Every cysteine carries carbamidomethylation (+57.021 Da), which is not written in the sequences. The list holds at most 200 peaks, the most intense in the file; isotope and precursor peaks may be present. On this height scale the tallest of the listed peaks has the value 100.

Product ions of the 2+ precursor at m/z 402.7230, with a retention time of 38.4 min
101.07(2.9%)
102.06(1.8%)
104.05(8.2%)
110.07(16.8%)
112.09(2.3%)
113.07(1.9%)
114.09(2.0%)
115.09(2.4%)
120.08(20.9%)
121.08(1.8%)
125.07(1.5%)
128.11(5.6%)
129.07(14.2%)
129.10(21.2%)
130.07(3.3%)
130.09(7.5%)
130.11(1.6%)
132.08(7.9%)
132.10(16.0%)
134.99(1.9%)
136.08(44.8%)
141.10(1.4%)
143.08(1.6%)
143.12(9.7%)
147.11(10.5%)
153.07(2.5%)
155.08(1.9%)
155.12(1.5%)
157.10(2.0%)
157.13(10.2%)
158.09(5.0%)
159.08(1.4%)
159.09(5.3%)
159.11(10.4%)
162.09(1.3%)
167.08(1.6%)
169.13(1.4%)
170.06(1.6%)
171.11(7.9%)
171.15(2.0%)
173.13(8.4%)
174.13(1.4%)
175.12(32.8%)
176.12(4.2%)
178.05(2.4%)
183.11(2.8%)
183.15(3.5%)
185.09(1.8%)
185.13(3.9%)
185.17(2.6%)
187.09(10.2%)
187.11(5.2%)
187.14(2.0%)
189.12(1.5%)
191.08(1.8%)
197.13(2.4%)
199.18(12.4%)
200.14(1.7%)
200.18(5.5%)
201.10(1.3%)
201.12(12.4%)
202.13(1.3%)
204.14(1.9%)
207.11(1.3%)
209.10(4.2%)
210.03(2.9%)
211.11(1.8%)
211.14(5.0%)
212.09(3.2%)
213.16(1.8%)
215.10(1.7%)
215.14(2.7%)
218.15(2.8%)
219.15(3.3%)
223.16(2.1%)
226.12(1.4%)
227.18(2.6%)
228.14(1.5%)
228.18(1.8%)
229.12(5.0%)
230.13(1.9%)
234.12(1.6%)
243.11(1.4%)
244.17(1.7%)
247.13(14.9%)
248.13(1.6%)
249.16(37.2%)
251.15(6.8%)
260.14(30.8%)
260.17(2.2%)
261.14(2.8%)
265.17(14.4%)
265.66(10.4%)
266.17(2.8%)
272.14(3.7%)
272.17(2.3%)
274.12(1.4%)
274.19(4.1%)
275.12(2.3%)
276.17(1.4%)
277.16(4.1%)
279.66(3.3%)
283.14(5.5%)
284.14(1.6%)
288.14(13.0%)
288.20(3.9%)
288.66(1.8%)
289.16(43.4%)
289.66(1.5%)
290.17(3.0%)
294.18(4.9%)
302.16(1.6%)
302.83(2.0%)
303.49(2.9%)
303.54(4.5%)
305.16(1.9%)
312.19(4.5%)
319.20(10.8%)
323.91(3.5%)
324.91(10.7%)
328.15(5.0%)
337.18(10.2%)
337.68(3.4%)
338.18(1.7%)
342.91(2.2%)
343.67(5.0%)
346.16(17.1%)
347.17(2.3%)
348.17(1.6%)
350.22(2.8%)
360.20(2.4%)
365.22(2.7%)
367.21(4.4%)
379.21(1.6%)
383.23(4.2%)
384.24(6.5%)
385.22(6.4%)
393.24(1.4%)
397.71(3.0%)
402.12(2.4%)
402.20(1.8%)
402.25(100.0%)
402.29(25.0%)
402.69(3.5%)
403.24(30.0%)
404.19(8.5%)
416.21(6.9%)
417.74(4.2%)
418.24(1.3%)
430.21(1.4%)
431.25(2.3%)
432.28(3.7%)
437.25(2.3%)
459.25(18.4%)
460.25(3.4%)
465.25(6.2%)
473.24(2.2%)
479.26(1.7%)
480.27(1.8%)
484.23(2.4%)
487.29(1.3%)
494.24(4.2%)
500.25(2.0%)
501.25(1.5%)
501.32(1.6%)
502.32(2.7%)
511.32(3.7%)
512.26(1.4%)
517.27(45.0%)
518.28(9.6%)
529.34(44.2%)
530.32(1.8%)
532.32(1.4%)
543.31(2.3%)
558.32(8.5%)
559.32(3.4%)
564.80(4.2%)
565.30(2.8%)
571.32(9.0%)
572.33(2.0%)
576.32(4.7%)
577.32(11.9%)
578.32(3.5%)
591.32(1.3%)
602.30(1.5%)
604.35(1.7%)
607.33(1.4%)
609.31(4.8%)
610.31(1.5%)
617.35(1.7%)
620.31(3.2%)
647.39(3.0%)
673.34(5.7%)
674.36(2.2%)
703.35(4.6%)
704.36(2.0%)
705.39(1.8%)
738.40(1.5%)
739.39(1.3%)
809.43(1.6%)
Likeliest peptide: AHHLVDL, 0.90
Formula: C36H57N11O10
Explained intensity: 12%
From protein: DUF370 domain-containing protein (KB449_31265, A0ABT6TRI3)
Residues: 76-82
Residues the ladder does not order: none
Fragment assignments:
mz,ion
132.10,y1+
247.13,y2+
367.21,y6++
209.10,b2+
346.16,b3+
459.25,b4+
230.13,b4++
558.32,b5+
279.66,b5++
673.34,b6+
337.18,b6++
114.09,y1-H2O+
229.12,y2-H2O+
328.15,b3-H2O+
530.32,a5+
110.07,imm H
248.13,y2+ M+1
337.68,b6++ M+1
347.17,b3+ M+1
460.25,b4+ M+1
559.32,b5+ M+1

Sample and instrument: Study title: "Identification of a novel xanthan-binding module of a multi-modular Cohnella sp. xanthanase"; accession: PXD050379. Sampled organism(s): Cohnella sp. Sample conditions: strain: 56 VKM B-36720; genome: JAZDQE000000000; material: culture supernatant (secretome); extract: in-gel tryptic digest. The digesting enzyme was trypsin. Spectra were acquired by HCD fragmentation; the instrument was Q Exactive HF.